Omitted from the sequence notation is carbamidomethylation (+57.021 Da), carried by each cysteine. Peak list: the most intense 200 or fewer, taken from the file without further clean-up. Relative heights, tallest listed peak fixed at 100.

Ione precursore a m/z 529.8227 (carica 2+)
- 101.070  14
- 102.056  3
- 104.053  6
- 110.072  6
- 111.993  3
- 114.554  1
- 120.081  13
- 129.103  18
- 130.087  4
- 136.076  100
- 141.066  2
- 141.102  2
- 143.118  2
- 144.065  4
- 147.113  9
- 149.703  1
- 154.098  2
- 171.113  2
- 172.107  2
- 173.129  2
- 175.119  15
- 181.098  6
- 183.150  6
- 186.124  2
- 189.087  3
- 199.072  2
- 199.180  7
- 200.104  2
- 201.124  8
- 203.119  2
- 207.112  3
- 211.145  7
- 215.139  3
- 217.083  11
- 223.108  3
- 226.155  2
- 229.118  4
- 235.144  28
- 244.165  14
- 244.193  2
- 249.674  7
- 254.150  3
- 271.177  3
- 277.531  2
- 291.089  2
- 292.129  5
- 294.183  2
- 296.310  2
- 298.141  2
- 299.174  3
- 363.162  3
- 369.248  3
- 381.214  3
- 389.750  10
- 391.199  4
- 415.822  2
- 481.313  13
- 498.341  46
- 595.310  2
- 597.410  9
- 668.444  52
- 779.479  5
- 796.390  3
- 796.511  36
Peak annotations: 101.070 Q immonium, 136.076 Y immonium, 143.118 AV-CO internal, 171.113 AV internal, 172.107 QA-CO internal, 175.119 y1, 183.150 PL-CO internal, 200.104 QA internal, 211.145 PL internal, 235.144 a2, 249.674 y4^2, 271.177 y2-NH3, 292.129 YQ internal, 299.174 QAV internal, 391.199 b3, 481.313 y4-NH3, 498.341 y4, 597.410 y5, 668.444 y6, 779.479 y7-NH3, 796.511 y7
First choice: VYQAVPLLR
Estimated confidence: high
Next best: -
Modifications: none; Precursor mass error: +2.3 ppm; Matched intensity: 66%; Backbone bonds with an ion: 5 of 8; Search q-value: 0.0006; Protein match: MFS transporter (TPE_0670, S6A323)

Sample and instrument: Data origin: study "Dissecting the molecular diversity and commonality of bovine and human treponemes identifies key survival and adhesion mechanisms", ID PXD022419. Conditions of this sample: organism: Treponema pedis; material: cell pellet. Digestion: trypsin. The instrument was Q Exactive.